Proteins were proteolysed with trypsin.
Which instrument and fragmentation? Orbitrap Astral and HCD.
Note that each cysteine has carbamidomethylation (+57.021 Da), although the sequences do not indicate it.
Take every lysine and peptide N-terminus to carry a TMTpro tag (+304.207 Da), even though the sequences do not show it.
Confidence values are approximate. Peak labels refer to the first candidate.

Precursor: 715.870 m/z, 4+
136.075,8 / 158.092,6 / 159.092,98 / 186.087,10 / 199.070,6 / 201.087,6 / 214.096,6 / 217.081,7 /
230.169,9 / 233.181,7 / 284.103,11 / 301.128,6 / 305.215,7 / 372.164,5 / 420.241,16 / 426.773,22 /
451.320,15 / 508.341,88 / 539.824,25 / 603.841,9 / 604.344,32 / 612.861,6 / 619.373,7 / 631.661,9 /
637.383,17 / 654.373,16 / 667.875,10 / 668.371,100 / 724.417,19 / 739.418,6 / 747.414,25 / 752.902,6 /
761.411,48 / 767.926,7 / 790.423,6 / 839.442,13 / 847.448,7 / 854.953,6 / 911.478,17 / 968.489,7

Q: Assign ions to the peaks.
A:
451.32	y1
508.34	y2
637.38	y3
724.42	y4
839.44	y5
968.49	y6
420.24	b1
426.77	b2^2
539.82	b4^2
604.34	b5^2
668.37	b6^2
761.41	b7^2
911.48	b9^2
619.37	y3-H2O
752.90	b7-NH3^2
158.09	internal-NA-CO
186.09	internal-NA
199.07	internal-SE-H2O
201.09	internal-AE
217.08	internal-SE
301.13	internal-WN
372.16	internal-WNA
159.09	immonium W
305.22	whole tag

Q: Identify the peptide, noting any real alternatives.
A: DKPEEQWWNAEDSEGK (very strong, 99%)

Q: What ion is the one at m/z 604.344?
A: Peak m/z 604.344 -> b5^2: the first 5 residues (DKPEE), charge 2+.